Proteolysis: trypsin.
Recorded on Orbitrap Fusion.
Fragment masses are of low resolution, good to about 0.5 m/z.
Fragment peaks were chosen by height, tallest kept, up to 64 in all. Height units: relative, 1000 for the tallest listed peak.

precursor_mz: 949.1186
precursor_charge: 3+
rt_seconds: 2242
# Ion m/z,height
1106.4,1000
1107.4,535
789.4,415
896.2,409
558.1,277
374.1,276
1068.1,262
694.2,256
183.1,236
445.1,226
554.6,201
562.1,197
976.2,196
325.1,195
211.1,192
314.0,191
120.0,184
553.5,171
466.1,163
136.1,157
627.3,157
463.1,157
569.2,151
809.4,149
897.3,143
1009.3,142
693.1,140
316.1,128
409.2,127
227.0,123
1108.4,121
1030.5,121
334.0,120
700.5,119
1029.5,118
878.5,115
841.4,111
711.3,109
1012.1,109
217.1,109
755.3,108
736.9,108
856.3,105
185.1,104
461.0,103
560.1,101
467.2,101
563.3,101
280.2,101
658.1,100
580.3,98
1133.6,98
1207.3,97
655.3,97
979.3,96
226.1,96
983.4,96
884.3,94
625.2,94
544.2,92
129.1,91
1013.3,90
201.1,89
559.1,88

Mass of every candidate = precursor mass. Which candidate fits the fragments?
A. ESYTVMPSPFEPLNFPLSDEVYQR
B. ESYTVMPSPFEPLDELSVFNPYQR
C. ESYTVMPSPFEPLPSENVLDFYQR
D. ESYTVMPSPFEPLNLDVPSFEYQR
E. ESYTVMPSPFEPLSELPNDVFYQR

A, namely ESYTVMPSPFEPLNFPLSDEVYQR. Ion matches (b and y): 15 for A, 11 for B, 9 for C, 9 for D and 8 for E.

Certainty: secure
Fragment ions:
120.0 → F immonium
136.1 → Y immonium
217.1 → b2
463.1 → b4-H2O
466.1 → y3
562.1 → b5-H2O
580.3 → b5
627.3 → y10^2
693.1 → b6-H2O
694.2 → y5
711.3 → b6
789.4 → y13^2
809.4 → y6
896.2 → y7
897.3 → y7+i
976.2 → y16^2
1009.3 → y8
1068.1 → y18^2
1106.4 → y9
1107.4 → y9+i
1133.6 → y19^2